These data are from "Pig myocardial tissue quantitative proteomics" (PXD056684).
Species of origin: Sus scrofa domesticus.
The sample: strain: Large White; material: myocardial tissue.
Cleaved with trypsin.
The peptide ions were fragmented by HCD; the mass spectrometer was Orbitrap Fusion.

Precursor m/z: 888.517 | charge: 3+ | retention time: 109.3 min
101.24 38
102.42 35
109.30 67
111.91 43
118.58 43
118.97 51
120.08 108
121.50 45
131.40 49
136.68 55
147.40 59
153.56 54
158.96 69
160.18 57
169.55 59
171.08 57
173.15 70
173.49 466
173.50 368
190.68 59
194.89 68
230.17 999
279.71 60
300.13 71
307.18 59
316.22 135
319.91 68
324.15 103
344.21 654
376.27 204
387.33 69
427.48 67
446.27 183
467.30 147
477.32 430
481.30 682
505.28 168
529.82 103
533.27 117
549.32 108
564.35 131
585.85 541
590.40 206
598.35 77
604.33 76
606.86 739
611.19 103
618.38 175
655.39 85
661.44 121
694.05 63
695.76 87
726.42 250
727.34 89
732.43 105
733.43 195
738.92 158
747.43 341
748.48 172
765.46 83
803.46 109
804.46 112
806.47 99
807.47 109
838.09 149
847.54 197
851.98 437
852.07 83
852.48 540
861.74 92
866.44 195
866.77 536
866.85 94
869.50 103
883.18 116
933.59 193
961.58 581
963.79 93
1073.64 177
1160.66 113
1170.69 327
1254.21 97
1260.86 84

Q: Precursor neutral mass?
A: 2662.529 Da, obtained as 3 × (m/z − 1.00728).

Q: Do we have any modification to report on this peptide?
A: Yes, this peptide has a TMT 6/10/11-plex tag on the N-terminus, a TMT 6/10/11-plex tag on K4 and a TMT 6/10/11-plex tag on K19.

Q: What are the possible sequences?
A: (tmt)-NPYK(tmt)PPGPPSPPEVSAITK(tmt) (firm, 99%)

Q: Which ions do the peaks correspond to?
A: 230.17 = intact tag, 316.22 = a(1), 324.15 = PPE internal, 344.21 = b(1), 376.27 = y(1), 477.32 = y(2), 481.30 = b(4) 2+, 529.82 = b(5) 2+, 533.27 = PPGPPS internal, 585.85 = y(9) 2+, 590.40 = y(3), 598.35 = b(7)-NH3 2+, 604.33 = b(3), 606.86 = b(7) 2+, 618.38 = PYK(tmt) internal, 655.39 = b(8) 2+, 661.44 = y(4), 726.42 = y(12) 2+, 738.92 = b(10)-NH3 2+, 747.43 = b(10) 2+, 748.48 = y(5), 803.46 = y(14) 2+, 847.54 = y(6), 851.98 = y(15) 2+, 852.48 = y(15) 2+ isotope, 869.50 = PYK(tmt)PPG internal, 933.59 = a(4), 961.58 = b(4), 1073.64 = y(8), 1160.66 = y(18) 2+, 1170.69 = y(9)

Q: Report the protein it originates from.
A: Titin (A0A480SN35), residues 19672 to 19690; number of other genes with the same peptide: 19.

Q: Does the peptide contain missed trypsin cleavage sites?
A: None.